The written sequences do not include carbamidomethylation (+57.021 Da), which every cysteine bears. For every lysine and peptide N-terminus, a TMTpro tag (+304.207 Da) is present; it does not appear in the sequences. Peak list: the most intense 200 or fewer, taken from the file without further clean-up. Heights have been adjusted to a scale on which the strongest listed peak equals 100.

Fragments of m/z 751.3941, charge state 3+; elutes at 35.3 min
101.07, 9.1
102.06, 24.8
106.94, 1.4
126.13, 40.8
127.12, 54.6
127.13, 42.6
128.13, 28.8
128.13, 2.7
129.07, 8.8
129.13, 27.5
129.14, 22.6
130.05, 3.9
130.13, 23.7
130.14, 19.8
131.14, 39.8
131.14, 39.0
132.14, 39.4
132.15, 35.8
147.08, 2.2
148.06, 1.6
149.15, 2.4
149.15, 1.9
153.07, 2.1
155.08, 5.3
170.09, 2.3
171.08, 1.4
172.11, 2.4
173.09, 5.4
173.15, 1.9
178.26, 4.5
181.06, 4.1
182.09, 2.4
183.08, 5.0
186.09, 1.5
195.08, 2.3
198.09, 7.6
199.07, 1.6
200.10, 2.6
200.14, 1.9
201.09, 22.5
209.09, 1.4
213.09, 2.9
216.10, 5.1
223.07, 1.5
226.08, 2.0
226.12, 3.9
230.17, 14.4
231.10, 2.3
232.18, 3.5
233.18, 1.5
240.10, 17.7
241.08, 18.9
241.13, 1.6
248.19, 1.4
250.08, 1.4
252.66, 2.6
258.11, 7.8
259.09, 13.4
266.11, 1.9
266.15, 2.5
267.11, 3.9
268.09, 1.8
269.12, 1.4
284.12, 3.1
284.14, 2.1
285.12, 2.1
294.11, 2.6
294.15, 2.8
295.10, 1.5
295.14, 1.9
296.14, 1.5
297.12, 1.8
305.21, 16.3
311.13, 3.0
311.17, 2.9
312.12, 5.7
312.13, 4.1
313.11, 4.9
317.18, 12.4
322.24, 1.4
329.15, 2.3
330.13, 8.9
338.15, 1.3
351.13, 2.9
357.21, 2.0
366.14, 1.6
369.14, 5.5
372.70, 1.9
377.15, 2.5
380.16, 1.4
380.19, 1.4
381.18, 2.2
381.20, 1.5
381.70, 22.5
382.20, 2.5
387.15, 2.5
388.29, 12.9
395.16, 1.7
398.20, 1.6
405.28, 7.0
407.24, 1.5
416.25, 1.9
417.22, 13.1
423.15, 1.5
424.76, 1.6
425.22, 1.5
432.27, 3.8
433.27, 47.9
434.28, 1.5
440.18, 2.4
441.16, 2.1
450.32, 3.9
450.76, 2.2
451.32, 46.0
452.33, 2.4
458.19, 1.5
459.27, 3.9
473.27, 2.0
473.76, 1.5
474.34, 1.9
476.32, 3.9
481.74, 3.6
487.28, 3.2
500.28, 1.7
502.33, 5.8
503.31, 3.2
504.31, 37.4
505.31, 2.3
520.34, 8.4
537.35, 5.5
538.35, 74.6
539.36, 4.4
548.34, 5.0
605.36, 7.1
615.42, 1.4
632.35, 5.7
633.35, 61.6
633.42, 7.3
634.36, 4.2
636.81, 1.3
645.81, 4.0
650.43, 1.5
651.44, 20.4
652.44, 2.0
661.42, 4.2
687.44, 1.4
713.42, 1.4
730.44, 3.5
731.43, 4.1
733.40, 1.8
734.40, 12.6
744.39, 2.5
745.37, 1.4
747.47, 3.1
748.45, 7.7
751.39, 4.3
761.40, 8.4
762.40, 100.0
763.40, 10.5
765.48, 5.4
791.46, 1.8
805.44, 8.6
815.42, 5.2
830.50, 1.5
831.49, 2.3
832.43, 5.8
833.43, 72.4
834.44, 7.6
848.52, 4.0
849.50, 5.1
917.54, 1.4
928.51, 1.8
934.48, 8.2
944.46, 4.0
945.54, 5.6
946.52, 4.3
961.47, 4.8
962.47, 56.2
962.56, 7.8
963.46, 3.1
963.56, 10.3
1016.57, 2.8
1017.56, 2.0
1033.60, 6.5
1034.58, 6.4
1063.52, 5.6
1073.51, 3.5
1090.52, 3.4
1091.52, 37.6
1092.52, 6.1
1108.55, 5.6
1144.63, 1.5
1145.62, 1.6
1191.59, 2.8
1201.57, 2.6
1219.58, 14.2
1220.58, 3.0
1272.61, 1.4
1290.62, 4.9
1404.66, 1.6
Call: QAEEAEEQANT[Dehydrated]NLSK
Confidence in the match: 90%
Calculated monoisotopic mass: 2251.1577 Da
Precursor error: +1.2 ppm
Share of listed intensity explained: 79%
Bond coverage: 14 of 14
Measured neutral mass: 2251.160 Da
Residues whose order the peaks leave open: none
Fragment assignments: 451.32 (y1), 538.35 (y2), 651.44 (y3), 765.48 (y4), 848.52 (y5), 424.76 (y5^2+), 962.56 (y6), 1033.60 (y7), 433.27 (b1), 504.31 (b2), 633.35 (b3), 762.40 (b4), 833.43 (b5), 962.47 (b6), 1091.52 (b7), 1219.58 (b8), 1290.62 (b9), 1404.66 (b10), 520.34 (y2-H2O), 633.42 (y3-H2O), 747.47 (y4-H2O), 748.45 (y4-NH3), 830.50 (y5-H2O), 831.49 (y5-NH3), 416.25 (y5-NH3^2+), 945.54 (y6-NH3), 473.27 (y6-NH3^2+), 1016.57 (y7-NH3), 1144.63 (y8-NH3), 487.28 (b2-NH3), 744.39 (b4-H2O), 745.37 (b4-NH3), 815.42 (b5-H2O), 944.46 (b6-H2O), 1073.51 (b7-H2O), 1201.57 (b8-H2O), 1272.61 (b9-H2O), 405.28 (a1), 476.32 (a2), 605.36 (a3), 734.40 (a4), 805.44 (a5), 934.48 (a6), 1063.52 (a7), 1191.59 (a8), 751.39 (precursor^3+), 170.09 (NT[Dehydrated]-CO internal), 172.11 (QA-CO internal), 173.09 (AE-CO internal), 183.08 (AE-H2O internal), 186.09 (AN internal), 198.09 (NT[Dehydrated] internal), 200.10 (QA internal), 201.09 (AE internal), 231.10 (EE-CO internal), 240.10 (EQ-H2O internal), 241.08 (EE-H2O internal), 258.11 (EQ internal), 259.09 (EE internal), 269.12 (ANT[Dehydrated] internal), 311.13 (EQA-H2O internal), 311.17 (T[Dehydrated]NL internal), 312.12 (AEE-H2O internal), 312.13 (NT[Dehydrated]N internal), 329.15 (EQA internal), 330.13 (AEE internal), 369.14 (EEQ-H2O internal), 387.15 (EEQ internal), 398.20 (T[Dehydrated]NLS internal), 425.22 (NT[Dehydrated]NL internal), 458.19 (AEEQ internal), 101.07 (immonium Q), 102.06 (immonium E), 305.21 (tag ion), 126.13 (reporter ion), 127.12 (reporter ion), 127.13 (reporter ion), 128.13 (reporter ion), 128.13 (reporter ion), 129.13 (reporter ion), 129.14 (reporter ion), 130.13 (reporter ion), 130.14 (reporter ion), 131.14 (reporter ion), 131.14 (reporter ion), 132.14 (reporter ion), 132.15 (reporter ion), 434.28 (b1 M+1), 452.33 (y1 M+1), 505.31 (b2 M+1), 539.36 (y2 M+1), 634.36 (b3 M+1), 652.44 (y3 M+1), 763.40 (b4 M+1), 834.44 (b5 M+1), 1092.52 (b7 M+1), 1220.58 (b8 M+1)

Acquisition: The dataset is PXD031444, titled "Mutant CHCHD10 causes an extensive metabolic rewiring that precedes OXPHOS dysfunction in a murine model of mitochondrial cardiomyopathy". The origin of the sample is Mus musculus. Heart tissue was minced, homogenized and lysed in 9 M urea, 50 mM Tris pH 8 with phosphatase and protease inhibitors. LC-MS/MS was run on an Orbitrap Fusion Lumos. The sample: material: heart. Peptides were generated by digestion with trypsin. Instrument: Orbitrap Fusion Lumos (fragmentation by HCD).